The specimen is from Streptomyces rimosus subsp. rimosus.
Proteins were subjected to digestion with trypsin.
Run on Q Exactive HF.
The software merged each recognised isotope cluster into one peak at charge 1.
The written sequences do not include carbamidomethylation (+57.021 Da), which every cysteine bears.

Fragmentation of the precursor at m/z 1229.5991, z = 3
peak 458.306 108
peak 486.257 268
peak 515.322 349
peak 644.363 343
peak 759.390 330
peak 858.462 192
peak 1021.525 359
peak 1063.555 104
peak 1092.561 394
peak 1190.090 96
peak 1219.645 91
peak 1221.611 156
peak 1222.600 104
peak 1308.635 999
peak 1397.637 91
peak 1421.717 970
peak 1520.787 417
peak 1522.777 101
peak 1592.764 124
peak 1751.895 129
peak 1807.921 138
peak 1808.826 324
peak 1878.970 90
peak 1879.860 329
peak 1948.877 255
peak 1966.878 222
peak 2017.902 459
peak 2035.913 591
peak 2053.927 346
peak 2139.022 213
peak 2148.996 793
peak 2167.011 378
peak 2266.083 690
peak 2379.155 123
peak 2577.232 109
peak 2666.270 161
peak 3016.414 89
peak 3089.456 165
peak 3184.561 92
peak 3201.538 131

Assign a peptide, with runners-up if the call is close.
VLDSAIANAAHNYDHTDASSLVISEAYVDEGPTLK (prob. 99%)

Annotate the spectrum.
515.322 [y(5)] | 644.363 [y(6)] | 759.390 [y(7)] | 858.462 [y(8)] | 1021.525 [y(9)] | 1092.561 [y(10)] | 1221.611 [y(11)] | 1308.635 [y(12)] | 1421.717 [y(13)] | 1520.787 [y(14)] | 1807.921 [y(17)] | 1878.970 [y(18)] | 3201.538 [y(30)] | 486.257 [b(5)] | 1063.555 [b(11)] | 1592.764 [b(15)] | 1808.826 [b(17)] | 1879.860 [b(18)] | 1966.878 [b(19)] | 2053.927 [b(20)] | 2167.011 [b(21)] | 2266.083 [b(22)] | 2379.155 [b(23)] | 1190.090 [b(23)(2+)] | 2666.270 [b(26)] | 1948.877 [b(19)-H2O] | 2035.913 [b(20)-H2O] | 2148.996 [b(21)-H2O] | 2577.232 [b(25)-H2O] | 2139.022 [a(21)]

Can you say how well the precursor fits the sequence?
The m/z should be 1229.5989 in theory, so the error is +0.2 ppm.